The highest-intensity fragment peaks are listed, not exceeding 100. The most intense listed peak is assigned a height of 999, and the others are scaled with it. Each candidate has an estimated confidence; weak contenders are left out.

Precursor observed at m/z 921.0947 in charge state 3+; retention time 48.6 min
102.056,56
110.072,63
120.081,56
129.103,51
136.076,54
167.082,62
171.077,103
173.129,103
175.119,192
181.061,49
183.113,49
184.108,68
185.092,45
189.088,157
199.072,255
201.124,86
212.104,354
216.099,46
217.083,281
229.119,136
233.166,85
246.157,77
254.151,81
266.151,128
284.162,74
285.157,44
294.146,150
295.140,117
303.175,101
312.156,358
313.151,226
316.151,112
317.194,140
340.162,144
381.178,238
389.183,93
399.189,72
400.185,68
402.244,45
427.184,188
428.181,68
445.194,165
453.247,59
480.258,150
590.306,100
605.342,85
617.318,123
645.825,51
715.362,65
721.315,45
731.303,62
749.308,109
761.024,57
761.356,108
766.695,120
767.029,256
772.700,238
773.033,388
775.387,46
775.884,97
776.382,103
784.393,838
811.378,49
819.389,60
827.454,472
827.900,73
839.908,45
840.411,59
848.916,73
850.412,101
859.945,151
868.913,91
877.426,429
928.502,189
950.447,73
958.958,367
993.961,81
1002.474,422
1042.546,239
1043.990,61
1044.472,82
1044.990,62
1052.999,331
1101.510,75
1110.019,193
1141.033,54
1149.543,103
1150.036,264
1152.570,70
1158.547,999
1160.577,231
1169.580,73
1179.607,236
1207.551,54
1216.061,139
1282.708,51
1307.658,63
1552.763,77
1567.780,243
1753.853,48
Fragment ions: 102.056 a1, 110.072 immonium H, 136.076 immonium Y, 173.129 int. SL-CO, 175.119 y1, 183.113 int. SL-H2O, 184.108 int. PN-CO, 189.088 a2, 199.072 b2-H2O, 201.124 int. SL, 212.104 int. PN, 216.099 int. NT, 217.083 b2, 229.119 int. LD, 246.157 y2, 295.140 int. PNT-H2O, 312.156 b3-H2O, 313.151 int. PNT, 316.151 int. SLD, 317.194 y3, 389.183 int. PYQ, 400.185 int. PNTS, 427.184 b4-H2O, 428.181 int. DPNT, 445.194 b4, 480.258 y4, 590.306 y10++, 617.318 y5, 645.825 y11-NH3++, 775.387 y13-H2O++, 775.884 y13-NH3++, 776.382 y13-NH3++ isotope, 784.393 y13++, 827.454 y7, 839.908 y14-H2O++, 840.411 y14-H2O++ isotope, 848.916 y14++, 868.913 y15-NH3++, 877.426 y15++, 928.502 y8, 950.447 y16-NH3++, 958.958 y16++, 993.961 y17-NH3++, 1002.474 y17++, 1042.546 y9, 1043.990 y18-H2O++, 1052.999 y18++, 1101.510 y19-NH3++, 1110.019 y19++, 1149.543 y20-H2O++, 1150.036 y20-NH3++, 1158.547 y20++, 1179.607 y10, 1207.551 y21-NH3++, 1216.061 y21++, 1307.658 y11, 1567.780 y13, 1753.853 y15
Best match: ESLDPNTSYGEPYQHNTPLHYAAR picked at isotope +1 90%
PTMs: none; Theoretical neutral mass: 2759.2576 Da; Stretches of unproven order: E1-S2, P12-Y13, P18-L19

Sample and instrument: Sampled organism(s): Homo sapiens. Experimental condition: material: bladder tissue; method: LC-MS/MS, Q Exactive HF. The protease used was trypsin. MS/MS fragmentation: HCD.